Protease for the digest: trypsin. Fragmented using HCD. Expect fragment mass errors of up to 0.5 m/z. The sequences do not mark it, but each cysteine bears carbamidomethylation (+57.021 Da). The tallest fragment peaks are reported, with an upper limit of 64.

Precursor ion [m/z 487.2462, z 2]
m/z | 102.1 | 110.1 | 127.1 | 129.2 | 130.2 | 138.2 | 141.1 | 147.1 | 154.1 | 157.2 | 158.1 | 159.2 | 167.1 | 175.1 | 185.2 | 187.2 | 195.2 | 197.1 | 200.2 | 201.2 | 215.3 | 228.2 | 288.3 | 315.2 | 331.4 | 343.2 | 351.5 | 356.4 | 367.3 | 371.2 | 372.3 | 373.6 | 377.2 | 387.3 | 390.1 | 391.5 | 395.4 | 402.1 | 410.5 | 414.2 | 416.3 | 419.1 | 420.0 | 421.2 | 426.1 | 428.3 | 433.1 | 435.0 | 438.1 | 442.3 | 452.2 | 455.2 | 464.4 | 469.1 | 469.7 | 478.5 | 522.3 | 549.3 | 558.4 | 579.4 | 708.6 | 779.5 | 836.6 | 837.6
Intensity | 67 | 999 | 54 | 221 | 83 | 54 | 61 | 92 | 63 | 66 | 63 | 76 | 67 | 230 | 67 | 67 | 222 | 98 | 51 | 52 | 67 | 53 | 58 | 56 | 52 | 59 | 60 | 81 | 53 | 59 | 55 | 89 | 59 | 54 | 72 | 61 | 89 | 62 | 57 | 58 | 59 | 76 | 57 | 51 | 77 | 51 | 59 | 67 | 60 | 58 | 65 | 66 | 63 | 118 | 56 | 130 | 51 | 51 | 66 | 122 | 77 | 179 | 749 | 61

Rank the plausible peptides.
1) HGAEYQLR (prob. 0.99)

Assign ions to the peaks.
- 836.6: y7
- 175.1: y1
- 195.2: b2
- 779.5: y6
- 478.5: parent-H2O++
- 579.4: y4
- 395.4: b4
- 708.6: y5
- 157.2: y1-H2O
- 558.4: b5
- 837.6: y7 isotope
- 377.2: b4-H2O
- 416.3: y3
- 288.3: y2